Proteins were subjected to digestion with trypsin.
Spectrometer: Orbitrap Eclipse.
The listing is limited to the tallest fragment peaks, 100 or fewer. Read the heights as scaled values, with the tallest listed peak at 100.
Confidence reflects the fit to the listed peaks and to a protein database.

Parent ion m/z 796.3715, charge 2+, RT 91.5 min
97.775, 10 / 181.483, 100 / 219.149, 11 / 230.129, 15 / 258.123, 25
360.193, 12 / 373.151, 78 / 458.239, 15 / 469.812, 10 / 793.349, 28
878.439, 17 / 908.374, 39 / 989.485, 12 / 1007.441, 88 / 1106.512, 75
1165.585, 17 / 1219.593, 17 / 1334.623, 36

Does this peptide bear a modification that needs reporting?
Yes, list carbamidomethylation on C9 and carbamidomethylation on C12.

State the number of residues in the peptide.
A total of 13 residues.

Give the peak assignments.
793.349 = y6, 908.374 = y7, 1007.441 = y8, 1106.512 = y9, 1219.593 = y10, 1334.623 = y11, 258.123 = b2, 373.151 = b3, 230.129 = a2

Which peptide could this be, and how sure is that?
  AWDIVVDNC[Carbamidomethyl]AIC[Carbamidomethyl]R (firm)

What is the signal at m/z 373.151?
The ion b3 gives the peak at m/z 373.151; it corresponds to the first 3 residues (AWD), charge 1+.

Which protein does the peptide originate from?
E3 ubiquitin-protein ligase RBX1 (RBX1, P62877), residues 34 to 46.

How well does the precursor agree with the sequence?
Error +0.1 ppm vs. calculated m/z 796.3714.

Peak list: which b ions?
b2 and b3.